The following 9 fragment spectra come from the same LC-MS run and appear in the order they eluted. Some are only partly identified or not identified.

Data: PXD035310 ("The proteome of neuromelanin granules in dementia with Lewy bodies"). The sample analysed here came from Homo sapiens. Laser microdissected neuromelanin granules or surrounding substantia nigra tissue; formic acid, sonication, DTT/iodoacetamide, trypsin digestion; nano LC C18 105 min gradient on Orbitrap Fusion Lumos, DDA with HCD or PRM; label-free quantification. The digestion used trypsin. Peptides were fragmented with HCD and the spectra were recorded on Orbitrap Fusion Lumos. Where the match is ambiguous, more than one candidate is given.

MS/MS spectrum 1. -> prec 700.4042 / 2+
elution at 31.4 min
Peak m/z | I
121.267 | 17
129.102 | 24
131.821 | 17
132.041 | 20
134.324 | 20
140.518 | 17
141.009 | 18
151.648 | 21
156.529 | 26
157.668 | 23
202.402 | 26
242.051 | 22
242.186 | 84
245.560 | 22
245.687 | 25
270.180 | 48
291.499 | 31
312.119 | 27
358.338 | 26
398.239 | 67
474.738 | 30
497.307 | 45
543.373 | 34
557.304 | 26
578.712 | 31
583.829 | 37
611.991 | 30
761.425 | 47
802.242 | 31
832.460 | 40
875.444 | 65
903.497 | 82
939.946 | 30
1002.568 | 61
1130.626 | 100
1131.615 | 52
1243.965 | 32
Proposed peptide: [Carbamidomethyl]-VIQVAAGSSNLKR (less likely, 35%)
Annotated peaks: y7 at 761.425, y8 at 832.460, y9 at 903.497, y10 at 1002.568, y11 at 1130.626, b2 at 270.180, b3 at 398.239, b4 at 497.307, y11-NH3 2+ at 557.304, a1 at 129.102, a2 at 242.186

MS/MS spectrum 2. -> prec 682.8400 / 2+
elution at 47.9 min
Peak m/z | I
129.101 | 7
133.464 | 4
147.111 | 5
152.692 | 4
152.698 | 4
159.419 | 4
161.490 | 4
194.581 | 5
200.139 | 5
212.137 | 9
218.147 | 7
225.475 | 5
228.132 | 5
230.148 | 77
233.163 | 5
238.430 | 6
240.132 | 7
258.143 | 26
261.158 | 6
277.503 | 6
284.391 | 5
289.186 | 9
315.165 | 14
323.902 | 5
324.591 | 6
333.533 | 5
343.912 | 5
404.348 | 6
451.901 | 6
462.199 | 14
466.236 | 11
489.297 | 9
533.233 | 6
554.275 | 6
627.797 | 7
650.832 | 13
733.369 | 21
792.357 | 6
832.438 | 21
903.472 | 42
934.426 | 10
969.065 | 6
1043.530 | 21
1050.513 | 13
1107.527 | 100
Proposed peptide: [Carbamidomethyl]-SLGM[Oxidation]AVEDTVAAK (about even, 55%)
Annotated peaks: y1 at 147.111, y2 at 218.147, y3 at 289.186, y5 at 489.297, y7 at 733.369, y8 at 832.438, y9 at 903.472, y10 at 1050.513, y11 at 1107.527, y11 2+ at 554.275, b2 at 258.143, b3 at 315.165, b4 at 462.199, b5 at 533.233, y1-H2O at 129.101, y2-H2O at 200.139, y11-CH4SO at 1043.530, b2-H2O at 240.132, a2 at 230.148, parent-CH4SO 2+ at 650.832

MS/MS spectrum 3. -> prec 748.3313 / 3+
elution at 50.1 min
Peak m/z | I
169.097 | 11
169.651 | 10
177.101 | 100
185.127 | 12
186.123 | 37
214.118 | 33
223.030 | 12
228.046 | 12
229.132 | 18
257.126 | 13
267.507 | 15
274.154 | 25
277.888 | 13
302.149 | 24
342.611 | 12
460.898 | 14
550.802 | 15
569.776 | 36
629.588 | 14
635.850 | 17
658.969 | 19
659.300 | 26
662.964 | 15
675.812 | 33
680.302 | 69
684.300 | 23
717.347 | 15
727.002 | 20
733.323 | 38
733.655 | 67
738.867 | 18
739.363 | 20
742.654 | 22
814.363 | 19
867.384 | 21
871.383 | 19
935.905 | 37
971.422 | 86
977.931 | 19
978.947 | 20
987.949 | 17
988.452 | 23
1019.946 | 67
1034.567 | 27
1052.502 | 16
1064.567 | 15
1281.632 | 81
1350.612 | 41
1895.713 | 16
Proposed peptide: [Carbamidomethyl]-FPAEDEFPDLSAHNNHM[Oxidation]AK (less likely, 30%)
Annotated peaks: y7 at 867.384, y10 2+ at 569.776, y12 at 1350.612, y12 2+ at 675.812, y16 2+ at 935.905, y17 2+ at 971.422, y18 2+ at 1019.946, y18 3+ at 680.302, b2 at 302.149, b14 2+ at 814.363, b15 2+ at 871.383, y18-CH4SO 2+ at 987.949, a1 at 177.101, a2 at 274.154, parent-CH4SO 3+ at 727.002, parent-NH3 3+ at 742.654, y18-CH4SO 2+ isotope at 988.452

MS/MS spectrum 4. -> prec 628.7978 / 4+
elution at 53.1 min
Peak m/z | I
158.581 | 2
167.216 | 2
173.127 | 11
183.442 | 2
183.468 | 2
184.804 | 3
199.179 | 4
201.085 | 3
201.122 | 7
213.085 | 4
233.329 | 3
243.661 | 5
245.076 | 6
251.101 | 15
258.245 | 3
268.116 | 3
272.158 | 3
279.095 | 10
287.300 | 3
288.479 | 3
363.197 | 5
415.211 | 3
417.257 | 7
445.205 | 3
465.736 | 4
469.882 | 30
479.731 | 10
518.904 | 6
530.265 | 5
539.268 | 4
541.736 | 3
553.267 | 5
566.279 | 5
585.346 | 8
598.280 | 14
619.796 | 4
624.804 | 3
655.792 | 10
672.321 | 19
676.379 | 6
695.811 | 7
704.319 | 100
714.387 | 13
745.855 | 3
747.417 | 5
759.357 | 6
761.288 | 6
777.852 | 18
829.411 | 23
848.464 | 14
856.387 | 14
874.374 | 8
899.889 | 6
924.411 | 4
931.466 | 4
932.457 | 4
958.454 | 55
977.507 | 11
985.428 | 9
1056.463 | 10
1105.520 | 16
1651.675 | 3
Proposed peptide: LRFPAEDEFPDLSAHNNH[Carbamidomethyl]M[Oxidation]AK (less likely, 35%); alternatively LRFPAEDEFPDLSAH[Carbamidomethyl]NNHM[Oxidation]AK (less likely, 35%)
These differ only in where the modification sits.
Annotated peaks (best match): y7 at 924.411, y9 2+ at 541.736, y10 2+ at 598.280, y11 2+ at 655.792, y12 2+ at 704.319, y12 3+ at 469.882, y13 2+ at 777.852, y13 3+ at 518.904, y15 2+ at 899.889, b3 at 417.257, b5 at 585.346, b6 at 714.387, b7 at 829.411, b7 2+ at 415.211, b8 at 958.454, b8 2+ at 479.731, b9 at 1105.520, b9 2+ at 553.267, b13 2+ at 759.357, y2-NH3 at 201.122, y10-CH4SO 2+ at 566.279, y12-CH4SO 2+ at 672.321, y12-NH3 2+ at 695.811, y13-CH4SO 2+ at 745.855, internal AE at 201.085, internal PD at 213.085, internal ED at 245.076, internal LSA at 272.158, internal FPAE at 445.205

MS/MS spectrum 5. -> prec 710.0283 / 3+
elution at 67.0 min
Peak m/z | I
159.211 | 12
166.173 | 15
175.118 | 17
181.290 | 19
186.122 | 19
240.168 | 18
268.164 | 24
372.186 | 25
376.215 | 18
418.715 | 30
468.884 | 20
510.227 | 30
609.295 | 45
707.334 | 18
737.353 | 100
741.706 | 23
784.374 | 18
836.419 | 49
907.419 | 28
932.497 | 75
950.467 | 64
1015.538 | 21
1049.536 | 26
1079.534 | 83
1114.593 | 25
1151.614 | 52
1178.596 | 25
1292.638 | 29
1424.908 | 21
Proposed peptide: [Carbamidomethyl]-HSVEVQVNVM[Oxidation]SENILTGAK (less likely, 25%); alternatively H[Carbamidomethyl]SVEVQVNVM[Oxidation]SENILTGAK (less likely, 10%)
These differ only in where the modification sits.
Annotated peaks (best match): y4 at 376.215, y9 at 932.497, y10 at 1079.534, y11 at 1178.596, y12 at 1292.638, b4 at 510.227, b5 at 609.295, b6 at 737.353, b7 at 836.419, b7 2+ at 418.715, b8 at 950.467, b9 at 1049.536, y10-CH4SO at 1015.538

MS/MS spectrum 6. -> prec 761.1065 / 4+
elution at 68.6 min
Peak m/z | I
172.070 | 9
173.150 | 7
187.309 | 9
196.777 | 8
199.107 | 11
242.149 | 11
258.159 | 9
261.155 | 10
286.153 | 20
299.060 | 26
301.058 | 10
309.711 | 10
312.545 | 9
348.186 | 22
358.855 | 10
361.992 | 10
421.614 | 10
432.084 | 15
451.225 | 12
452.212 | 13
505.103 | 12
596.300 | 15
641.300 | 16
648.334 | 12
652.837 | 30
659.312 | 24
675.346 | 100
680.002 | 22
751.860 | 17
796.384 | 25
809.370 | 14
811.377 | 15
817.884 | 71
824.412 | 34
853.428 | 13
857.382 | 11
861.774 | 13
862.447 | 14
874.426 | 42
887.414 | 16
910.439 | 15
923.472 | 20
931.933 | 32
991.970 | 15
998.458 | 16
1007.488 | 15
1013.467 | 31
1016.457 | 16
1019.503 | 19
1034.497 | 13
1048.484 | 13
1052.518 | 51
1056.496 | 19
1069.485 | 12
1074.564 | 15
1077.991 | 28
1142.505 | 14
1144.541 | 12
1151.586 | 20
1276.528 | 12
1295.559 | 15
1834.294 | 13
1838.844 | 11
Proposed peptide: VWTSGQVEEYDLDADDIN[Deamidated]SRVEM[Oxidation]KPK (less likely, 30%)
Annotated peaks: y5 at 648.334, y14 2+ at 817.884, y15 2+ at 874.426, y16 2+ at 931.933, y17 2+ at 1013.467, y18 2+ at 1077.991, y19 2+ at 1142.505, b2 at 286.153, b6 at 659.312, b8 at 887.414, b9 at 1016.457, y13-NH3 2+ at 751.860, y14-NH3 2+ at 809.370, y18-NH3 2+ at 1069.485, b6-H2O at 641.300, b9-H2O at 998.458, b11-H2O at 1276.528, a2 at 258.159

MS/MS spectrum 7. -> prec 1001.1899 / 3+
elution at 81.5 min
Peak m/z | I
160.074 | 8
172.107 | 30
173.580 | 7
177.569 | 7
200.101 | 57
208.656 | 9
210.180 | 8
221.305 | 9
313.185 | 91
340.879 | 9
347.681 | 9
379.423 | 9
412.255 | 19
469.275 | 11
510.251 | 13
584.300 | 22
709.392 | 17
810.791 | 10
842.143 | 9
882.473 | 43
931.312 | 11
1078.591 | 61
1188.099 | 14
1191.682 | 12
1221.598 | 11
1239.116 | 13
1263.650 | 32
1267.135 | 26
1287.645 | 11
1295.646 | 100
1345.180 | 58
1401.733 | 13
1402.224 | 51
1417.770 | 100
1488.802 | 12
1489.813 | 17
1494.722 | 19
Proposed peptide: [Carbamidomethyl]-AALVGGTTM[Oxidation]IIGHVLPDKETSLVDAYEK (less likely, 35%)
Annotated peaks: y4 at 510.251, y13 at 1494.722, y21 2+ at 1188.099, y23 2+ at 1267.135, y24 2+ at 1295.646, y25 2+ at 1345.180, y26 2+ at 1401.733, b2 at 200.101, b3 at 313.185, b4 at 412.255, b5 at 469.275, y24-CH4SO 2+ at 1263.650, b15-H2O at 1489.813, a2 at 172.107

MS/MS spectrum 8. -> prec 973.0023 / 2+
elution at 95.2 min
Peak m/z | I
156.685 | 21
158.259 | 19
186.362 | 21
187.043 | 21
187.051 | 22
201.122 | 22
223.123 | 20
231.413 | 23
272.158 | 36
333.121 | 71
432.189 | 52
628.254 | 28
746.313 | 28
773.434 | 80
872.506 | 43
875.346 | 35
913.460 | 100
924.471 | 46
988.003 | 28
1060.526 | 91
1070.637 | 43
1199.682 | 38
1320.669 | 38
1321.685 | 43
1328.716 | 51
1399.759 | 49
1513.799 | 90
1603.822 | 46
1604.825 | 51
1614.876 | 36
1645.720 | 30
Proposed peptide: [Carbamidomethyl]-M[Oxidation]QVNAEEVVVGDLVEIK (more likely than not, 70%)
Annotated peaks: y7 at 773.434, y8 at 872.506, y10 at 1070.637, y11 at 1199.682, y12 at 1328.716, y13 at 1399.759, y14 at 1513.799, b2 at 333.121, b3 at 432.189, b6 at 746.313, b7 at 875.346

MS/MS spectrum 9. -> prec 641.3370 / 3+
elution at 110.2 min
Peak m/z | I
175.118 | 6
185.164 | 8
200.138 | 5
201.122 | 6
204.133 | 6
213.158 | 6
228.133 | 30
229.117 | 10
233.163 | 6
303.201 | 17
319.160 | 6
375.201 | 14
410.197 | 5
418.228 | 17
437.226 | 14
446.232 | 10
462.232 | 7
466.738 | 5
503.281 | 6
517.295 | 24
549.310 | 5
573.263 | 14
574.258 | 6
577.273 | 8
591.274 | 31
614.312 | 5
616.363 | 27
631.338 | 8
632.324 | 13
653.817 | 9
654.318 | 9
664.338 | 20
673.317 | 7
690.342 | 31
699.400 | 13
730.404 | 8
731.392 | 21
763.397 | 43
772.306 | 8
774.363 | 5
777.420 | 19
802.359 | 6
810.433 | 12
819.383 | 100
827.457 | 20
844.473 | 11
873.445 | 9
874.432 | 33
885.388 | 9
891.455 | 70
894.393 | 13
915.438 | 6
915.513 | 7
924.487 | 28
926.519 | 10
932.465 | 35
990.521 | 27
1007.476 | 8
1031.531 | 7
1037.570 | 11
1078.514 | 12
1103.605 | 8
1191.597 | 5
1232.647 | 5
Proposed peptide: [Carbamidomethyl]-LGFSEVELVQM[Oxidation]VVDGVK (about even, 40%)
Annotated peaks: y3 at 303.201, y4 at 418.228, y5 at 517.295, y6 at 616.363, y7 at 763.397, y8 at 891.455, y8 2+ at 446.232, y9 at 990.521, y10 at 1103.605, y11 at 1232.647, b2 at 228.133, b3 at 375.201, b4 at 462.232, b5 at 591.274, b6 at 690.342, b7 at 819.383, b8 at 932.465, b9 at 1031.531, y7-CH4SO at 699.400, y8-CH4SO at 827.457, y8-H2O at 873.445, y8-NH3 at 874.432, y8-H2O 2+ at 437.226, y9-CH4SO at 926.519, b5-H2O at 573.263, a2 at 200.138, internal LV-CO at 185.164, internal EV-CO at 201.122, internal LV at 213.158, internal EV at 229.117